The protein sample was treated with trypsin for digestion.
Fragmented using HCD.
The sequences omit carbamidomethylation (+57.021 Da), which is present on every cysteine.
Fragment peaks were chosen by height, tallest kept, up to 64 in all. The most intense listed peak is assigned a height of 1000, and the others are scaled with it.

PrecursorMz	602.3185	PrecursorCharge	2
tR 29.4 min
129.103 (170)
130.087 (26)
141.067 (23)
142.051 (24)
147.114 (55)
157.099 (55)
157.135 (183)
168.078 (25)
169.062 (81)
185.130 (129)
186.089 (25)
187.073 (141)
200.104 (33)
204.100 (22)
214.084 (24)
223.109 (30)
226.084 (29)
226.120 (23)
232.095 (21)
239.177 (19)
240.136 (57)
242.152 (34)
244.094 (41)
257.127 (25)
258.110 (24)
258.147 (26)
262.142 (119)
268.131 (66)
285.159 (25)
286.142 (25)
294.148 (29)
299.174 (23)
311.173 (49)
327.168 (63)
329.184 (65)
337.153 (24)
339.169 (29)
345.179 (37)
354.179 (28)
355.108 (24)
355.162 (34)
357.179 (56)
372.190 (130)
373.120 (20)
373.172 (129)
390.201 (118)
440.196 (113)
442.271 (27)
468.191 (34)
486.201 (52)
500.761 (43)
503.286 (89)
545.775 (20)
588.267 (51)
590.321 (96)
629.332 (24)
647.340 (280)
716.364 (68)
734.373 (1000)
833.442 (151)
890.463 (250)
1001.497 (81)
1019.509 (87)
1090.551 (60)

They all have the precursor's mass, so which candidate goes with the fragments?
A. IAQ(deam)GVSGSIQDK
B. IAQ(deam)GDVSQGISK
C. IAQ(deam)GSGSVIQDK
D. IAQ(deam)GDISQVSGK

Final answer: A, IAQ(deam)GVSGSIQDK.

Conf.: high, 99%
Ions assigned: [(129.10, "y1-H2O"), (130.09, "y1-NH3"), (147.11, "y1"), (157.10, "int. GV"), (157.14, "a2"), (185.13, "b2"), (187.07, "int. Q(deam)G"), (214.08, "int. SGS-H2O"), (232.10, "int. SGS"), (240.14, "int. GSI-H2O"), (242.15, "int. IQ"), (244.09, "int. QD"), (258.11, "int. AQ(deam)G"), (258.15, "int. GSI"), (262.14, "y2"), (286.14, "int. Q(deam)GV"), (311.17, "int. SIQ-H2O"), (329.18, "int. SIQ"), (345.18, "int. SGSI"), (357.18, "int. IQD"), (372.19, "y3-H2O"), (373.17, "y3-NH3"), (390.20, "y3"), (503.29, "y4"), (545.78, "y11 2+"), (590.32, "y5"), (629.33, "y6-H2O"), (647.34, "y6"), (716.36, "y7-H2O"), (734.37, "y7"), (833.44, "y8"), (890.46, "y9"), (1001.50, "y10-H2O"), (1019.51, "y10"), (1090.55, "y11")]